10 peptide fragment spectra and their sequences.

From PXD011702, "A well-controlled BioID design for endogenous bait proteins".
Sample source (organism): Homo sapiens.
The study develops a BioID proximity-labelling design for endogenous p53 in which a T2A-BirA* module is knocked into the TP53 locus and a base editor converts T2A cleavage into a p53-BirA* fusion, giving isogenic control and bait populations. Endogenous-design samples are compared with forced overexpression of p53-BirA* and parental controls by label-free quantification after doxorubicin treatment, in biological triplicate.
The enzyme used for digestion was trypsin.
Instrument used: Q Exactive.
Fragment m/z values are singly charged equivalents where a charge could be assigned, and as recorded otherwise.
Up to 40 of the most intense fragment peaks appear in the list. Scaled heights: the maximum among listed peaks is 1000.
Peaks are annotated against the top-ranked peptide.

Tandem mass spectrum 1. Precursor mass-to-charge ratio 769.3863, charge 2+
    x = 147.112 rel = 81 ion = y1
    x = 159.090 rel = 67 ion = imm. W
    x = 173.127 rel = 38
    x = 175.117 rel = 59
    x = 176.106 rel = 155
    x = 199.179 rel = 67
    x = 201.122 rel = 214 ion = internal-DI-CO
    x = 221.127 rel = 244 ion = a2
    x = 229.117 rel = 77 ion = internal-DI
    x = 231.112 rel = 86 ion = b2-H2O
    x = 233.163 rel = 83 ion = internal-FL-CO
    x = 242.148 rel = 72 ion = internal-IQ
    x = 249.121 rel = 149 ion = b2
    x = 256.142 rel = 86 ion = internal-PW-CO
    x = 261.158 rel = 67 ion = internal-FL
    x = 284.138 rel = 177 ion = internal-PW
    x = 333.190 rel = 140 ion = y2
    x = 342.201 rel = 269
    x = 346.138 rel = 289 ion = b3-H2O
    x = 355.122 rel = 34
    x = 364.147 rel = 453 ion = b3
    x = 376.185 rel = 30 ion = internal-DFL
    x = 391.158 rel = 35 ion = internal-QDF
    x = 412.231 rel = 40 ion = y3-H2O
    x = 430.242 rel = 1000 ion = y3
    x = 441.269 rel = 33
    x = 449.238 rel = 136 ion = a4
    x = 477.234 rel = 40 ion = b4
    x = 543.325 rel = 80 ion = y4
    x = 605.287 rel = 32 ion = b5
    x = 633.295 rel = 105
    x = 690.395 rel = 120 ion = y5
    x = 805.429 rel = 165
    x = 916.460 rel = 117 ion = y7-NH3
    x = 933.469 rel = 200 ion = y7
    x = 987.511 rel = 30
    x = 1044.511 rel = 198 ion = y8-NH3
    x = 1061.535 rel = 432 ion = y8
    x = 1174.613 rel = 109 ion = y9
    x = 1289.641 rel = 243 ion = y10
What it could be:
- FTDIQQDFLPWK, confident, 99%
PTMs: none; Calculated mass: 1536.7613 Da; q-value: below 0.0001; Species: Homo sapiens

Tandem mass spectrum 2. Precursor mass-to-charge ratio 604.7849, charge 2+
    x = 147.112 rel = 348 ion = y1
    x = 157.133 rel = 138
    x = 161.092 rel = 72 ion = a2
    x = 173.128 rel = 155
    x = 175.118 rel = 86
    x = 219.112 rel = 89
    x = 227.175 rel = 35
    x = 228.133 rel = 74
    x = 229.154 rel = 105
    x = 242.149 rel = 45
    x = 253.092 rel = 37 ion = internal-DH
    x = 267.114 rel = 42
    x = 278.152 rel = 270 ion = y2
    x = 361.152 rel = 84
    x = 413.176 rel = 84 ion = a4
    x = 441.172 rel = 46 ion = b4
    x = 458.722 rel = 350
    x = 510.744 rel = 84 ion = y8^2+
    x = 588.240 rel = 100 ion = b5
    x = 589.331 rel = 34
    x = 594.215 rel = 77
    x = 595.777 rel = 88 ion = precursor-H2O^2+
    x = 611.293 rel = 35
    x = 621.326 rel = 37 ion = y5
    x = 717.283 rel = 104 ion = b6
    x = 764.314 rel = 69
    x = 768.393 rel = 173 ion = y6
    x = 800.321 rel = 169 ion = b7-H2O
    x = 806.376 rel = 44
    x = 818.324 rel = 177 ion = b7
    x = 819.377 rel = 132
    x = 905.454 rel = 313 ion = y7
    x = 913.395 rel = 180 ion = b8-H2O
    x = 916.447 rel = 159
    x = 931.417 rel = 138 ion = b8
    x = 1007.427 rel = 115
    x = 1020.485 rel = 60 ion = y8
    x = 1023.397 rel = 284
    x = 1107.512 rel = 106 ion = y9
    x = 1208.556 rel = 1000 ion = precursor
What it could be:
- TSDHFETIMK, confident, 99%
PTMs: none; Calculated mass: 1207.5543 Da; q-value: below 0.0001; Species: Homo sapiens

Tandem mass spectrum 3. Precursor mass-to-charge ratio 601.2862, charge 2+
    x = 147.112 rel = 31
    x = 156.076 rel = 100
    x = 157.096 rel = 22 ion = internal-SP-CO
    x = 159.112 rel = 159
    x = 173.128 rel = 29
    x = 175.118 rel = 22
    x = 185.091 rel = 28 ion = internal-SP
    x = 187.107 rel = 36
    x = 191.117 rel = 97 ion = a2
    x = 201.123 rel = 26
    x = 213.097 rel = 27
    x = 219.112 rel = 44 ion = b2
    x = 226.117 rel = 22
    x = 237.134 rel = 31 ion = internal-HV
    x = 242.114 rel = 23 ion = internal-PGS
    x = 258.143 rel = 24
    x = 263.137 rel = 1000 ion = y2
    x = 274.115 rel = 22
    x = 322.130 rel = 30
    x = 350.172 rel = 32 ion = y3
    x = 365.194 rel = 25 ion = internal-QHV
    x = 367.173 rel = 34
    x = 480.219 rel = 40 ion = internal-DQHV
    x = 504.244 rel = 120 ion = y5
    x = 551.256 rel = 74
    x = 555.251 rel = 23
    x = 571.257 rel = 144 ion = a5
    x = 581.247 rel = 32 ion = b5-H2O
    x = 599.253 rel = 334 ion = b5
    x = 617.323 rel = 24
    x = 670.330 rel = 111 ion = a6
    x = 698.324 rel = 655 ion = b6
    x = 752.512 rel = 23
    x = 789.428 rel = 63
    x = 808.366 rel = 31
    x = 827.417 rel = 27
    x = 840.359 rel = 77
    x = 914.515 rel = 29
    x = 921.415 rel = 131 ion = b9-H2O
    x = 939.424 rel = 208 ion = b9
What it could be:
- FADQHVPGSPF, confident, 99%
PTMs: none; Calculated mass: 1200.5564 Da; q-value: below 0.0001; Species: Homo sapiens

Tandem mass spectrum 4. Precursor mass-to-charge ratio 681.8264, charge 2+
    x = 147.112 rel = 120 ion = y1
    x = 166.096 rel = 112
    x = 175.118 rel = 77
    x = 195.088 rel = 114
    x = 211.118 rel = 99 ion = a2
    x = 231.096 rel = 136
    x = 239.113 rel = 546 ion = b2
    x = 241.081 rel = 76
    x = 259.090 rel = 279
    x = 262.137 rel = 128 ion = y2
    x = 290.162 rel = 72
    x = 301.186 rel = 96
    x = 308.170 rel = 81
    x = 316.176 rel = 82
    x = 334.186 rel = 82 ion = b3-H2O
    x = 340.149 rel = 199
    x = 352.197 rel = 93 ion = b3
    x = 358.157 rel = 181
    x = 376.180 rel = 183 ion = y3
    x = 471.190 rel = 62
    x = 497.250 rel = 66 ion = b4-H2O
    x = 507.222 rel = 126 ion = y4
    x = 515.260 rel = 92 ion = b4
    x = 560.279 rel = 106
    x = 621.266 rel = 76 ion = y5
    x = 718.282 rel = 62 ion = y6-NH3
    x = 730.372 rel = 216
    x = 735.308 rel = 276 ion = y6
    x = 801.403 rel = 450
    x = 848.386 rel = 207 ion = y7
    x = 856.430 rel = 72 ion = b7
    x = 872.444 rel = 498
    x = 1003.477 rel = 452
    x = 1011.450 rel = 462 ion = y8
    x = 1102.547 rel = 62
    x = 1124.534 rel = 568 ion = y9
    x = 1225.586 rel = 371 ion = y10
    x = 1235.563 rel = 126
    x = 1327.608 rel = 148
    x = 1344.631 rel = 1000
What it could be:
- HTIYINNMNDK, confident, 99%
PTMs: none; Calculated mass: 1361.6398 Da; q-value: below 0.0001; Species: Homo sapiens

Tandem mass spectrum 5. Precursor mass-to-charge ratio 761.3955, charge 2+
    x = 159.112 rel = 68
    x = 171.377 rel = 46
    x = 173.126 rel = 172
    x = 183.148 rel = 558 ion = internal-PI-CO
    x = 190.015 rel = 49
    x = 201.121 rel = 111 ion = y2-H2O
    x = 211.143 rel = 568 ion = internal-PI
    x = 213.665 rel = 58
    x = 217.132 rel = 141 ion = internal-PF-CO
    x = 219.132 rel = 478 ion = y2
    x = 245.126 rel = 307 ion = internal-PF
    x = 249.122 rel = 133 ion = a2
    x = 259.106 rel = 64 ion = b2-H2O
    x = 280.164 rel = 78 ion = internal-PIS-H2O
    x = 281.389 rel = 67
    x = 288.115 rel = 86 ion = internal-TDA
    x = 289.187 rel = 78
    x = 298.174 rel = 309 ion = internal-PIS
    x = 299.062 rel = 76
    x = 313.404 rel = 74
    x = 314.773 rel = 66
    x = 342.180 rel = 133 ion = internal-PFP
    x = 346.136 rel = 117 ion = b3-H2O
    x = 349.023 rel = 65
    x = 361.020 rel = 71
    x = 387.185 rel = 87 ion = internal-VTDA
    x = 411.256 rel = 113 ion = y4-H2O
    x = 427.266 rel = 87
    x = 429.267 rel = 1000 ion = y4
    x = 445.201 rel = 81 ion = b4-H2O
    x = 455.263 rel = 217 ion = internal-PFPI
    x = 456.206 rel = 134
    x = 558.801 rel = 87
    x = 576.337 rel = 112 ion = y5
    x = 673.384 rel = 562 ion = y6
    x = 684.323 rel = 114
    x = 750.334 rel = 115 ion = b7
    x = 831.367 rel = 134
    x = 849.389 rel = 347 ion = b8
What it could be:
- EFSVTDAVPFPISL, fairly confident, 90%
PTMs: none; Calculated mass: 1520.7763 Da; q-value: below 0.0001; Species: Homo sapiens

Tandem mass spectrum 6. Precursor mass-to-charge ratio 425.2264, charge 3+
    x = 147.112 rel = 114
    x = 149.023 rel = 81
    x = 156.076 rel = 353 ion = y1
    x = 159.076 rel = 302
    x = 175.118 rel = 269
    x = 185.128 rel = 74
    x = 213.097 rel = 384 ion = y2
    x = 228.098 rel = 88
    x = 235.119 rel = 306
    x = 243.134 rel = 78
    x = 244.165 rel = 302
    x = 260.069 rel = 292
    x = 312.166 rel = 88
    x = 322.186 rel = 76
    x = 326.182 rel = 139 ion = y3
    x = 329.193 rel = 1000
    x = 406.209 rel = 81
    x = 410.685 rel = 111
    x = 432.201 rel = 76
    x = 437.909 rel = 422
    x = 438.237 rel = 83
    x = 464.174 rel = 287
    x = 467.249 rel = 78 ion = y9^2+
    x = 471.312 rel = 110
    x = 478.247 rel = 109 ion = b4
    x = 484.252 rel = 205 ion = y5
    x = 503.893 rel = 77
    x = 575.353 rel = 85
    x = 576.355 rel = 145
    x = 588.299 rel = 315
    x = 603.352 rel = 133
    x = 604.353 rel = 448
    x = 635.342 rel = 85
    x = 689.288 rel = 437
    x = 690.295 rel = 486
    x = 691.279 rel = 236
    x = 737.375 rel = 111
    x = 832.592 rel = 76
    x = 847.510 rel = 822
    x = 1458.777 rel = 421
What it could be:
- DKPHVNVGTIGH, fairly confident, 90%
PTMs: none; Calculated mass: 1272.6575 Da; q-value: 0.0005; Species: Homo sapiens

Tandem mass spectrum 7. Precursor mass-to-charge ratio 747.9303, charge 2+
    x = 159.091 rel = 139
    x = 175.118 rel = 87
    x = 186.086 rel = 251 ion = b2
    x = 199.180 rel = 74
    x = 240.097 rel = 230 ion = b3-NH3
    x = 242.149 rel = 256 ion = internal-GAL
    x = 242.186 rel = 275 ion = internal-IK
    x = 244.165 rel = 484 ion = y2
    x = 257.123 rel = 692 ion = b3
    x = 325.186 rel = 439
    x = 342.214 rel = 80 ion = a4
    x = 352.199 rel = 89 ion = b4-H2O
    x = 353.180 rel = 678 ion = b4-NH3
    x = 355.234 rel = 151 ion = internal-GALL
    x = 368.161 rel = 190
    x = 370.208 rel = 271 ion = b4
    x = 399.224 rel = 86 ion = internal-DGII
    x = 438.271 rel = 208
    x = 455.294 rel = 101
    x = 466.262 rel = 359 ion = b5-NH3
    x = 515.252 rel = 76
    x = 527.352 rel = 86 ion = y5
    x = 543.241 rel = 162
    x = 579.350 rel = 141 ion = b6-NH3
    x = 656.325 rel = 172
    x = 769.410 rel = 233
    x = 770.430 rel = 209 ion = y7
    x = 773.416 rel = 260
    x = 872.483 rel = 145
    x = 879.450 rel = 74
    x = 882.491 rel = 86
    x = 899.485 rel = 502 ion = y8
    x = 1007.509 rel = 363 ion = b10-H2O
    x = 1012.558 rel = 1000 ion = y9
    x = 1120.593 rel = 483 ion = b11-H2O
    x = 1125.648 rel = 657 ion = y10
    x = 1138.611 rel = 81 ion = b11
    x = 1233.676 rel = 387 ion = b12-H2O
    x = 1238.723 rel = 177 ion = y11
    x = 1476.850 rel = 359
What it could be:
- QGALLLEQDGIIKP, confident, 99%
PTMs: none; Calculated mass: 1493.8453 Da; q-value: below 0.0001; Species: Escherichia coli

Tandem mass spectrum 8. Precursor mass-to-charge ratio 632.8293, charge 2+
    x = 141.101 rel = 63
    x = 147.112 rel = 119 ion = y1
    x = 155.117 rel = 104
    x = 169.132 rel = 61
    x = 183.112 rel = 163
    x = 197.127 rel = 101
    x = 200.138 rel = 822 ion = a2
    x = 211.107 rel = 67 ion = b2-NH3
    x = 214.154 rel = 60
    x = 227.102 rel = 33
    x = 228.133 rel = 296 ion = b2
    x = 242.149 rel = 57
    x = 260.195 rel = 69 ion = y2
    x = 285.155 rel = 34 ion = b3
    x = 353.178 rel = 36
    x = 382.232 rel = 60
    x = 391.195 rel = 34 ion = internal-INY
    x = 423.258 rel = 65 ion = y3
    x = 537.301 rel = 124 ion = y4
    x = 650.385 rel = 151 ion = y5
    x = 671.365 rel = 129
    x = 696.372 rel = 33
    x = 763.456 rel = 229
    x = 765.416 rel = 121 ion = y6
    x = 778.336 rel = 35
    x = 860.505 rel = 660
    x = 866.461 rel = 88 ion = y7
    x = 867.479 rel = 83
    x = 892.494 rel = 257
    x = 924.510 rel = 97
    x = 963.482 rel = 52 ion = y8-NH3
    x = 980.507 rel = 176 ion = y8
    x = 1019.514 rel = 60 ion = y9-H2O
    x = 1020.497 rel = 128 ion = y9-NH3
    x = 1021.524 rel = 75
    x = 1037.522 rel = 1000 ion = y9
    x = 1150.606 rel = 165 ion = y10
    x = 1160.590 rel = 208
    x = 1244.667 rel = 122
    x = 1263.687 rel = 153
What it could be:
- NLGNTDINYIK, confident, 99%
PTMs: none; Calculated mass: 1263.6459 Da; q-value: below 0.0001; Species: Homo sapiens

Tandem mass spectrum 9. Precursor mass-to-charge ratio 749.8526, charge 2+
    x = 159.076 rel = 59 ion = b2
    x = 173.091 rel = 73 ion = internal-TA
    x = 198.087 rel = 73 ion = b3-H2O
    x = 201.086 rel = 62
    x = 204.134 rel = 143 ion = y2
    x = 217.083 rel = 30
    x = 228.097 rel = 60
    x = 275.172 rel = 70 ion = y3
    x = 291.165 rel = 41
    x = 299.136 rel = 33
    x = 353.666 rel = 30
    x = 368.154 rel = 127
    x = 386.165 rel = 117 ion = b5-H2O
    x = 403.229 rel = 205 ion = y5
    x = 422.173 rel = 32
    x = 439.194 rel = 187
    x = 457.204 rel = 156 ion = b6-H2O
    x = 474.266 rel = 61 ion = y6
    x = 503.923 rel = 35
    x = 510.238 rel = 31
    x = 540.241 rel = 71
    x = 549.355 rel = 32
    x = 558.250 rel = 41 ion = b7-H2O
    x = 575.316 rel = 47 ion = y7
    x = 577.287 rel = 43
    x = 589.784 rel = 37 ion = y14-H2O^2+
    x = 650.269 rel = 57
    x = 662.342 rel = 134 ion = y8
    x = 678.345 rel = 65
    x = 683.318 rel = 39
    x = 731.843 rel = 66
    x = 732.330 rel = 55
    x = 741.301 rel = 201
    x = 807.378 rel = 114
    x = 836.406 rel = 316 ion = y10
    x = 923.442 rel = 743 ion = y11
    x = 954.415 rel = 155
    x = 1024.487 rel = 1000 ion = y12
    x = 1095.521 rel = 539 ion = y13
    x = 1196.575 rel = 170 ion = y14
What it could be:
- GTGSTATSSSSTAGAAGK, confident, 99%
PTMs: none; Calculated mass: 1497.6907 Da; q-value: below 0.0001; Species: Homo sapiens

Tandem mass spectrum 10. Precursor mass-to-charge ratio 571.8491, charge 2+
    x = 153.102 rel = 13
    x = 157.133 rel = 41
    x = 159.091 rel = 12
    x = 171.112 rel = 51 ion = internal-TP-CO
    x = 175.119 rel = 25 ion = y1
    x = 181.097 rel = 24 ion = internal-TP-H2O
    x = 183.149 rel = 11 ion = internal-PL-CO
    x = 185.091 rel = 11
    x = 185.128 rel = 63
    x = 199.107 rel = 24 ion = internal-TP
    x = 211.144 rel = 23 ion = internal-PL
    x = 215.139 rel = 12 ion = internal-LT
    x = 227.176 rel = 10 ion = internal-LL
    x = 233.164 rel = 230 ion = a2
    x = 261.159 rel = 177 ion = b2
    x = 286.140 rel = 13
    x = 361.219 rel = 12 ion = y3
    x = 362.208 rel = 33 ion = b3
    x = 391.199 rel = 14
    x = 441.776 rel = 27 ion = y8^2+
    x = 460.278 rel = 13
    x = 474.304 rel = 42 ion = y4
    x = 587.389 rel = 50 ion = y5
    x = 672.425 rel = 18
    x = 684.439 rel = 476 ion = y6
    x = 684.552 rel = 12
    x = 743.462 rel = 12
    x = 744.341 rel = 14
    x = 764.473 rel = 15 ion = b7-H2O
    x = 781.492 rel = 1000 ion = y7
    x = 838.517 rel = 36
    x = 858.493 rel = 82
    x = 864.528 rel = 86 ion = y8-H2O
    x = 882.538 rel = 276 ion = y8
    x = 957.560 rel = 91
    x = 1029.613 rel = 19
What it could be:
- FLTPPLLSVR, confident, 99%
PTMs: none; Calculated mass: 1141.6859 Da; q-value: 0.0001; Species: Homo sapiens